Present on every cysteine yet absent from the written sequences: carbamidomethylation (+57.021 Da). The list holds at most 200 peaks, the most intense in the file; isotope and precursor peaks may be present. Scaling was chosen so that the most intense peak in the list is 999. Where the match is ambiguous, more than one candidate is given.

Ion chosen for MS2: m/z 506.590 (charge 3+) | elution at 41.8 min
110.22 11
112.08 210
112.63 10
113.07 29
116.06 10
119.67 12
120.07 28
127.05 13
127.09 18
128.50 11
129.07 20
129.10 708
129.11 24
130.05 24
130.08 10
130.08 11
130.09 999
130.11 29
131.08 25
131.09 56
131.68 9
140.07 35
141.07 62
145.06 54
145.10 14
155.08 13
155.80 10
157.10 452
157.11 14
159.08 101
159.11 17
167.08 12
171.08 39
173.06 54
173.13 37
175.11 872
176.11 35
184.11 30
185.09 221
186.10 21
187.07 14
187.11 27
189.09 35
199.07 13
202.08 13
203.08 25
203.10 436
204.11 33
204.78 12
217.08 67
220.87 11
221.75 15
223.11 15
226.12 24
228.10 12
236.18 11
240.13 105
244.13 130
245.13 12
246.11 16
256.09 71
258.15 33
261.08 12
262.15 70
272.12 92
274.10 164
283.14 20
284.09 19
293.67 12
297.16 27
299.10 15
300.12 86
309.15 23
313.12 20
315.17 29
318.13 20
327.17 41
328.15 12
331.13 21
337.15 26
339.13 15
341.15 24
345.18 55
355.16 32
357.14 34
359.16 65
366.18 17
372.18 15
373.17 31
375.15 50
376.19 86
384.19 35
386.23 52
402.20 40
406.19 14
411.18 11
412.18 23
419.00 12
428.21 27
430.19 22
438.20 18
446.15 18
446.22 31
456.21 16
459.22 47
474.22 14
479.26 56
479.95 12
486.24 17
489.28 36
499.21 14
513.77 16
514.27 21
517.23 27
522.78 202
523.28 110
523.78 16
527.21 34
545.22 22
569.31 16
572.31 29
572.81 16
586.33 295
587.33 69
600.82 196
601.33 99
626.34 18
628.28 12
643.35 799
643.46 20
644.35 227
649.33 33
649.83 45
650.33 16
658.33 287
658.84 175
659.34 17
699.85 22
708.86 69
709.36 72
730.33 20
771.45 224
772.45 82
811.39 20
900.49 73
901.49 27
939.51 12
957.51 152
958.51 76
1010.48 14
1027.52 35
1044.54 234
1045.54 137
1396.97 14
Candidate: TTDGVSGEKGPLNSR
Match confidence: 99%
Runners-up: none
PTMs: none
Molecular formula: C61H104N20O25
Monoisotopic mass: 1516.7481 Da
Intensity explained: 76%
Backbone bonds with an ion: 13 of 14
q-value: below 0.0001
Protein: Uncharacterized protein (LtaPh_3120300, A0A640KQ07)
Location: 280-294
Organism: Leishmania tarentolae
Neutral mass: 1516.748 Da
Assigned peaks: int. SG-H2O at 127.05, int. GP-CO at 127.09, int. GV-CO at 129.10, imm R at 129.11, int. SG at 145.06, int. GP at 155.08, int. GV at 157.10, y1-H2O at 157.11, int. GE-CO at 159.08, int. VS-CO at 159.11, int. DG at 173.06, a2 at 175.11, a2 isotope at 176.11, b2-H2O at 185.09, b2-H2O isotope at 186.10, int. GE at 187.07, int. VS at 187.11, int. TD-CO at 189.09, int. TD-H2O at 199.07, int. NS at 202.08, b2 at 203.10, b2 isotope at 204.11, int. TD at 217.08, int. GVS-H2O at 226.12, int. EK-H2O at 240.13, int. GVS at 244.13, int. GVS isotope at 245.13, int. TDG-H2O at 256.09, int. EK at 258.15, y2 at 262.15, int. DGV at 272.12, int. TDG at 274.10, y5^2+ at 293.67, int. GEK-H2O at 297.16, b3-H2O at 300.12, int. GEK at 315.17, b3 at 318.13, b4-H2O at 357.14, int. DGVS at 359.16, int. TDGV at 373.17, b4 at 375.15, y3 at 376.19, y7^2+ at 386.23, int. SGEK at 402.20, a5 at 446.22, b5-H2O at 456.21, b5 at 474.22, y9^2+ at 479.26, y4 at 489.28, y10-H2O^2+ at 513.77, y10-H2O^2+ isotope at 514.27, y10^2+ at 522.78, y10^2+ isotope at 523.28, y5-NH3 at 569.31, y11^2+ at 572.31, y11^2+ isotope at 572.81, y5 at 586.33, y5 isotope at 587.33, y12^2+ at 600.82, y12^2+ isotope at 601.33, y6 at 643.35, y6 isotope at 644.35, y13-H2O^2+ at 649.33, y13-H2O^2+ isotope at 649.83, y13-H2O^2+ 2nd isotope at 650.33, y13^2+ at 658.33, y13^2+ isotope at 658.84, y13^2+ 2nd isotope at 659.34, y14-H2O^2+ at 699.85, y14^2+ at 708.86, y14^2+ isotope at 709.36, y7 at 771.45, y7 isotope at 772.45, y8 at 900.49, y8 isotope at 901.49, y9-H2O at 939.51, y9 at 957.51, y9 isotope at 958.51, y10-NH3 at 1027.52, y10 at 1044.54, y10 isotope at 1045.54

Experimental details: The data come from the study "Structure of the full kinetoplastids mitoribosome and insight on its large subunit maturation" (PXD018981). Species in the dataset: Leishmania tarentolae and Trypanosoma cruzi cruzi. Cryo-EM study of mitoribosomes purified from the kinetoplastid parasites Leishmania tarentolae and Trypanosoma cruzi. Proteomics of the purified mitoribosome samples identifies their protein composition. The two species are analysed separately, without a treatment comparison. Proteins were cut into peptides with trypsin. Mass spectrometer Q Exactive, fragmentation HCD.